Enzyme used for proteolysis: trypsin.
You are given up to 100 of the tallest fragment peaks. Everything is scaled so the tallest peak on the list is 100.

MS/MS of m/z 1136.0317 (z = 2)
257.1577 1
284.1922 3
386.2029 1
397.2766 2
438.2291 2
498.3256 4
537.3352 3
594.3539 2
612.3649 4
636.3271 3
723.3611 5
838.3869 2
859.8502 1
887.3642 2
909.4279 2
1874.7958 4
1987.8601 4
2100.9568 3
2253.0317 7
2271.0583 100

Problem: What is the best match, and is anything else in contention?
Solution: GIILTGGPNSC[+57.0215]YEADSPTYQK
Est. probability: 0.99

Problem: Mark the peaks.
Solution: 257.1577 -> y2-H2O, 284.1922 -> b3, 397.2766 -> b4, 438.2291 -> y3, 498.3256 -> b5, 537.3352 -> b6-H2O, 594.3539 -> b7-H2O, 612.3649 -> b7, 636.3271 -> y5, 723.3611 -> y6, 838.3869 -> y7, 887.3642 -> y16^2, 909.4279 -> y8, 1874.7958 -> y17, 1987.8601 -> y18, 2100.9568 -> y19

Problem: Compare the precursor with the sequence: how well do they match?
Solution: By calculation the m/z is 1136.0335, which means an error of -1.6 ppm.